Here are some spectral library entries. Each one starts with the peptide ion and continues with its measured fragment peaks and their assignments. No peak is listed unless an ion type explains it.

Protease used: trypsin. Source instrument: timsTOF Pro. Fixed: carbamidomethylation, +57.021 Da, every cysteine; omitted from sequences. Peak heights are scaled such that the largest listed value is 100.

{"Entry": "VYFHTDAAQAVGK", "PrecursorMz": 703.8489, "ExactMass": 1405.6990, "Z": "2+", "x": [1144.563, 1104.502, 1033.463, 905.409, 861.437, 860.434, 834.378, 816.361, 763.323, 759.388, 654.323, 648.297, 573.329, 572.798, 563.779, 552.754, 547.256, 544.244, 508.731, 499.263], "I": [42, 21, 68, 54, 70, 65, 24, 21, 33, 46, 23, 100, 36, 27, 30, 44, 56, 24, 23, 25], "label": ["y11", "b10", "b9", "b8", "y9 isotope", "y9", "b7", "b7-18", "b6", "y8", "y12^2", "b5", "y6", "y11^2", "y11-18^2", "b10^2", "b4", "b10-17^2", "b9-17^2", "y10^2"]}
Posterior probability: 99%